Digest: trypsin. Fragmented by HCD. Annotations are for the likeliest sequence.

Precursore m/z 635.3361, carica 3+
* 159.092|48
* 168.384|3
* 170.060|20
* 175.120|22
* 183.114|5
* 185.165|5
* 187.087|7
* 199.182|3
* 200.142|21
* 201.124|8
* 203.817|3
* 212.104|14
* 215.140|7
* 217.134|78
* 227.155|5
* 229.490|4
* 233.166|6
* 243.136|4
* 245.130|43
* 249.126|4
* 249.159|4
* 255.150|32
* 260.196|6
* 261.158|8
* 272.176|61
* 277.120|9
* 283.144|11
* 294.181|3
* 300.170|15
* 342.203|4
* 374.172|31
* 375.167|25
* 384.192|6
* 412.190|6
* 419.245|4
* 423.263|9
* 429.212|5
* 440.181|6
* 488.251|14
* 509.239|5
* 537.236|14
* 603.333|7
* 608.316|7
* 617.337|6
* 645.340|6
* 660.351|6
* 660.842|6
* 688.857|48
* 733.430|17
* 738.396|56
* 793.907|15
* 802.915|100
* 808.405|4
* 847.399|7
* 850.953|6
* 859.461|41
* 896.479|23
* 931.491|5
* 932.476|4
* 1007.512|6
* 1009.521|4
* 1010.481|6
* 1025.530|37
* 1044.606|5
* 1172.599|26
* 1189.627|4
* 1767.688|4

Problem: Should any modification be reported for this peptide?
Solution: The answer is no.

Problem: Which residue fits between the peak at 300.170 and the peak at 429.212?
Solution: The residue matching the gap of 129.042 is glutamate (E), residue mass 129.043.

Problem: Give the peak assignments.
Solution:
y1 +R 175.120
y3 +ML 419.245
y5 +PE 645.340
y10^2 603.333
y11^2 +N 660.351
y12^2 +G 688.857
y13^2 +V 738.396
y14^2 +E 802.915
y15^2 +L 859.461
b2 +WL 300.170
b3 +E 429.212
y7-NH3 931.491
y14-H2O^2 793.907
y15-NH3^2 850.953
a2 272.176
internal LE-CO 215.140
internal IF-CO 233.166
internal LE 243.136
internal IF 261.158
internal LEV 342.203
Imm-W 159.092

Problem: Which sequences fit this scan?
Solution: WLEVGNSGIFRPEMLR (99%)